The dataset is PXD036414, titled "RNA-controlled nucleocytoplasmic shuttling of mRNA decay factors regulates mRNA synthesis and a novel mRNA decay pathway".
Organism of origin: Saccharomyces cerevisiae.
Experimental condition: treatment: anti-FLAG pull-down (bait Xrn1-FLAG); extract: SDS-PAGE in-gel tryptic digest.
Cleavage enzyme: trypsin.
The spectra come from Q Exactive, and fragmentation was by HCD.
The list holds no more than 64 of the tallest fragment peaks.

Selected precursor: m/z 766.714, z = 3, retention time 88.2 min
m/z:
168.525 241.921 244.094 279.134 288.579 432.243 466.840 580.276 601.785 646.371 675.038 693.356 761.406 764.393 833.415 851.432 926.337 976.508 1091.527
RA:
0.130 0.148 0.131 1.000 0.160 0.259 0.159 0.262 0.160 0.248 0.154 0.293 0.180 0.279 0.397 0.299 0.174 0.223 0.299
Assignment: ALHEELASLDQDNTDLTGLDK - 90%
Chemical formula: C96H156N26O39
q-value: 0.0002
Residues the ladder does not order: A1-E5, L9-Q11, N13-T14, L16-T17, G18-K21
Fragment annotation: 244.094 -> int DQ, 432.243 -> y4, 580.276 -> b5, 601.785 -> y11-NH3++, 646.371 -> y6, 693.356 -> b6, 761.406 -> y7, 764.393 -> b7, 833.415 -> b8-H2O, 851.432 -> b8, 976.508 -> y9, 1091.527 -> y10